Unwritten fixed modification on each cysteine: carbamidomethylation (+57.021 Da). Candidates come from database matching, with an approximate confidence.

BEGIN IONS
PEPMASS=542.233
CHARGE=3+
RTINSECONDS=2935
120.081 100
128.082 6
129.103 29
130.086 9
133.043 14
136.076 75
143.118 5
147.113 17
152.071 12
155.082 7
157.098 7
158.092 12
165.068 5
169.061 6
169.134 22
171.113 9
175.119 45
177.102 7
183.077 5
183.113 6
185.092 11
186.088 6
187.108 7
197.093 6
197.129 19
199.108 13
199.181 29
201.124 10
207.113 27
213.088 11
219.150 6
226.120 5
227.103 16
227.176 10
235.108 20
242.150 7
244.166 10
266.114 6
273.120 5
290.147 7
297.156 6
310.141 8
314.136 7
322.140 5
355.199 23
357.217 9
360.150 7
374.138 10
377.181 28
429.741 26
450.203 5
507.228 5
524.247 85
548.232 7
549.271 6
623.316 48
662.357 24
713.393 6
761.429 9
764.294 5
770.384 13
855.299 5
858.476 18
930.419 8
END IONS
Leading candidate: YASPEM(ox)CFVFSDR
ID confidence: confident, 99%
Chemical formula: C71H101N17O23S2
Calculated monoisotopic mass: 1623.6698 Da
Intensity explained: 57%
Bonds covered: 10 of 12
From protein: Adenylosuccinate lyase (ADSL, P30566)
Residues: 21-33
Organism: Homo sapiens
Order taken from the database: Y1-A2, P4-E5
Assignments: 120.081 immonium F | 133.043 immonium C(cam) | 136.076 immonium Y | 157.098 int SP-CO | 158.092 y(1)-NH3 | 175.119 y(1) | 185.092 int SP | 199.108 int PE-CO | 207.113 a(2) | 227.103 int PE | 235.108 b(2) | 273.120 y(2)-NH3 | 290.147 y(2) | 314.136 int SPE | 322.140 b(3) | 360.150 y(3)-NH3 | 374.138 int PEM(ox) | 377.181 y(3) | 524.247 y(4) | 548.232 b(5) | 623.316 y(5) | 770.384 y(6) | 855.299 b(7) | 930.419 y(7)

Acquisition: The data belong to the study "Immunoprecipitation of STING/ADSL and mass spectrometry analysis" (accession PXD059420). The specimen is from Homo sapiens. The sample: strain: BT-549; material: cells; genotype: Flag-STING expression; treatment: anti-Flag immunoprecipitation. Digest: trypsin. Measured on LTQ Orbitrap Elite (HCD).